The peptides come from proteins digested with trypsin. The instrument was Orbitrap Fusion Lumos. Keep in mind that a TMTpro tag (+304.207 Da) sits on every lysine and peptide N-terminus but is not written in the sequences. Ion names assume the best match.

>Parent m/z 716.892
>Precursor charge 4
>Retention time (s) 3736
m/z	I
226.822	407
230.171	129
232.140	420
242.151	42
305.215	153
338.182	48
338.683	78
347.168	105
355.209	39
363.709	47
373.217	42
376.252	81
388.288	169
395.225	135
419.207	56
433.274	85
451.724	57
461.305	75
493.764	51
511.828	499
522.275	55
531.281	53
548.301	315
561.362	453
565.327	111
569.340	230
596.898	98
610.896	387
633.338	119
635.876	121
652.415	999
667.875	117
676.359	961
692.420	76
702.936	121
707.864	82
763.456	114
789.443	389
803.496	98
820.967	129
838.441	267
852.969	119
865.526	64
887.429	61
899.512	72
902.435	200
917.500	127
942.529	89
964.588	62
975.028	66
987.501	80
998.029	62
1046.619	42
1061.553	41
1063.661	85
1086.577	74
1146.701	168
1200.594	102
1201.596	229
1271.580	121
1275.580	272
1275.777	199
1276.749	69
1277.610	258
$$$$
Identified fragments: 305.215 is whole tag | 355.209 is y3-CH4SO | 376.252 is b1 | 419.207 is y3 | 433.274 is b2 | 451.724 is y8++ | 548.301 is b3 | 569.340 is y5-CH4SO | 633.338 is y5 | 635.876 is y9-CH4SO++ | 667.875 is y9++ | 676.359 is b4 | 789.443 is b5 | 820.967 is y13-CH4SO++ | 838.441 is y8-CH4SO | 852.969 is y13++ | 902.435 is y8 | 917.500 is b6 | 987.501 is b7-NH3 | 1061.553 is b8 | 1086.577 is y18-NH3++
Top candidate: AGDQIQSGVDAAIKPGN(deam)TLPM(ox)R (high)
Mods: deamidation on N17 and oxidation on M21
Formula: C110[13C]14H208N30[15N]4O40S
Share of listed intensity explained: 35%